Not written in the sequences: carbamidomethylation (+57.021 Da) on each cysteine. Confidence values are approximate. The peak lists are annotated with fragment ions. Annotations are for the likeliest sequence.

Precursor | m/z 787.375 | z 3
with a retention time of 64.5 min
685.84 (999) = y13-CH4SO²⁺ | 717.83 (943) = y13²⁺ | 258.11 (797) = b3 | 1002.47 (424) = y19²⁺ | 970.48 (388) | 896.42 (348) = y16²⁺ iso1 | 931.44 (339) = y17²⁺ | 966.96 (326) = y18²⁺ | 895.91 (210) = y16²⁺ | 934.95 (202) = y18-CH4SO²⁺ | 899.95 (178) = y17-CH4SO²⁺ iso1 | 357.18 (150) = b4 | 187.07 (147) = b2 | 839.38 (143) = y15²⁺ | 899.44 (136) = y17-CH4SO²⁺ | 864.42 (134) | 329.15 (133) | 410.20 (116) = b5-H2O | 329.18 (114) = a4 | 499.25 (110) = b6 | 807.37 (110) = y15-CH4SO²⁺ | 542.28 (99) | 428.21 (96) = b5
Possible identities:
1. ADAVAAALQDPSATSDRTEM(ox)PAR | fairly high
Modified residues: oxidation on M20 | Calculated mass: 2359.1074 Da | Intensity explained: 89% | Bonds covered: 8 of 22 | Protein's organism: Chlamydomonas reinhardtii | Order not shown by the fragments: A1-D2, Q9-D10, P11-R23

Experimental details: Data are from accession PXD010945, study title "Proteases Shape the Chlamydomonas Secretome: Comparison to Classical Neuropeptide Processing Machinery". Taxonomy: Chlamydomonas reinhardtii. Recorded for this sample: material: soluble secretome of mating gametes; extract: SDS-PAGE gel slice, tryptic digest. The proteins were cleaved with trypsin. Instrument used: Orbitrap Fusion.